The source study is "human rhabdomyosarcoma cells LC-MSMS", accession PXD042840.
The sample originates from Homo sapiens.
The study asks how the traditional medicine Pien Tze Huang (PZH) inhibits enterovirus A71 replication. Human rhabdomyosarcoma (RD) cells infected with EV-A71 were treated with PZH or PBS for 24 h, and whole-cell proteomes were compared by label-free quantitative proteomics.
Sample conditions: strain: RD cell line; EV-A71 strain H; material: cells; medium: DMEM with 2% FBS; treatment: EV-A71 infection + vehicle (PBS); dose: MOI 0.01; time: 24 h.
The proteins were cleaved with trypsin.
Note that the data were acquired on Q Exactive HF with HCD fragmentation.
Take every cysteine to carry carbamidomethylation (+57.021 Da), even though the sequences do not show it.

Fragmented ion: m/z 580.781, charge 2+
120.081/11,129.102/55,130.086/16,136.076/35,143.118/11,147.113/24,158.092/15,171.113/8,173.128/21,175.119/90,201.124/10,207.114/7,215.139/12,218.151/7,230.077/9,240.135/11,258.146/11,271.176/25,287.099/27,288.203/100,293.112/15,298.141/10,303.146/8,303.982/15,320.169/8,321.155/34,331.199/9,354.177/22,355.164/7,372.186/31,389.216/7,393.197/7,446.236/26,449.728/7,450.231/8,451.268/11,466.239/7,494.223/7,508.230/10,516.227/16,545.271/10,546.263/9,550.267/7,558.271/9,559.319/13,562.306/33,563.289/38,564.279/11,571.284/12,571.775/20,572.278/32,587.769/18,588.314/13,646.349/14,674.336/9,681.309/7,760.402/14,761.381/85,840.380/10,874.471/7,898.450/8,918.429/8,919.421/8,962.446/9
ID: GGDGIN(deam)SIGGGQK
Conf.: secure
Modified residues: deamidation on N6; Bond coverage: 8 of 12; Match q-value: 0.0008; Species: Homo sapiens; Measured neutral mass: 1159.547 Da; Order not fixed by the main ion series: G1-D3, G10-Q12
Matched peaks: 147.11: y(1); 389.22: y(4); 446.24: y(5); 559.32: y(6); 646.35: y(7); 761.38: y(8); 874.47: y(9); 466.24: y(10)++; 230.08: b(3); 287.10: b(4); 129.10: y(1)-H2O; 130.09: y(1)-NH3; 258.15: y(2)-NH3; 372.19: y(4)-NH3; 571.78: precursor-H2O++; 572.28: precursor-NH3++